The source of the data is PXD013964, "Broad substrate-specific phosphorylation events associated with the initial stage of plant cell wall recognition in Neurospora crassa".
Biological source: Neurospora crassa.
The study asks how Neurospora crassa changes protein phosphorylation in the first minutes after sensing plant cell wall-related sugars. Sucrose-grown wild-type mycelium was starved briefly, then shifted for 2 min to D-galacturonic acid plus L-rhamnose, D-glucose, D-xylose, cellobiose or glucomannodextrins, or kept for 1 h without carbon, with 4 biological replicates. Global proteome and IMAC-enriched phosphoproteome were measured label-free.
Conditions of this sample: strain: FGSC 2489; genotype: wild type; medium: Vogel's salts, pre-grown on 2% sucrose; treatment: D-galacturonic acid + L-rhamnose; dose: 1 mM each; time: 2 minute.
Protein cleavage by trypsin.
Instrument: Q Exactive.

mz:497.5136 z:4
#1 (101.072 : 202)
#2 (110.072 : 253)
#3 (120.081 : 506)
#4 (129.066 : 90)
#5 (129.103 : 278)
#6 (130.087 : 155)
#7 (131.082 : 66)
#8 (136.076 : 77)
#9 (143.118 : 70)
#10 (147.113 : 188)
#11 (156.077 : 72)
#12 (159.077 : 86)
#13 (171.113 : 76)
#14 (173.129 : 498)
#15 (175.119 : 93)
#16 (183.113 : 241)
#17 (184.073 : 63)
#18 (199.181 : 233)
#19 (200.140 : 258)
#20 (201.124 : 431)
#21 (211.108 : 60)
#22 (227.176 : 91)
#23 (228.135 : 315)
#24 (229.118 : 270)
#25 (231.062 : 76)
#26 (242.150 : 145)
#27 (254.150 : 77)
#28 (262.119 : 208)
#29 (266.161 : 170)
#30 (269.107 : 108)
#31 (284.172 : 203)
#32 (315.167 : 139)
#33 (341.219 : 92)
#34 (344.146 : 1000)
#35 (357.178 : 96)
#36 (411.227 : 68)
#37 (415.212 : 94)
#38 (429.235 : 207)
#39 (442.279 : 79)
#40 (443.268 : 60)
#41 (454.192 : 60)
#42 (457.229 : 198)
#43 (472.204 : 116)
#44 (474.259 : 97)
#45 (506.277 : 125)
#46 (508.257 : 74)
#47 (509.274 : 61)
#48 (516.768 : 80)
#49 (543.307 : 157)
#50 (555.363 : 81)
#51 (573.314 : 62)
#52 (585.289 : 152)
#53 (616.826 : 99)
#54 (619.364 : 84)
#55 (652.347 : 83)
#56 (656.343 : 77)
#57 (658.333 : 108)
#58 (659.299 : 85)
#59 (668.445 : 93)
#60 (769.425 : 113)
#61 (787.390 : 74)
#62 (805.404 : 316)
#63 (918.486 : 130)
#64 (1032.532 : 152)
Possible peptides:
  IDDLQVASLNLFDKMHK (99%)
PTMs: none
Molecular formula: C88H143N23O27S
Calculated mass: 1986.0244 Da
Mass error: +0.4 ppm
Matched intensity: 72%
Backbone bonds with an ion: 15 of 16
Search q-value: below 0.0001
Protein: Iron-sulfur cluster biogenesis chaperone, mitochondrial (hsp70-5, Q7RVX2)
Location: 633-649
Organism: Neurospora crassa
Neutral mass: 1986.025 Da
Peak annotations: 147.113 y1, 284.172 y2, 415.212 y3, 543.307 y4, 658.333 y5, 805.404 y6, 918.486 y7, 1032.532 y8, 516.768 y8(2+), 573.314 y9(2+), 616.826 y10(2+), 652.347 y11(2+), 229.118 b2, 344.146 b3, 457.229 b4, 585.289 b5, 129.103 y1-H2O, 130.087 y1-NH3, 266.161 y2-H2O, 787.390 y6-H2O, 508.257 y8-NH3(2+), 211.108 b2-H2O, 201.124 a2, 429.235 a4, 131.082 AS-CO internal, 143.118 VA-CO internal, 159.077 AS internal, 171.113 VA internal, 200.140 QV-CO internal, 228.135 QV internal, 231.062 DD internal, 242.150 LQ internal, 269.107 MH internal, 315.167 SLN internal, 341.219 LQV internal, 357.178 DLQ internal, 472.204 DDLQ internal, 101.072 immonium Q, 110.072 immonium H, 120.081 immonium F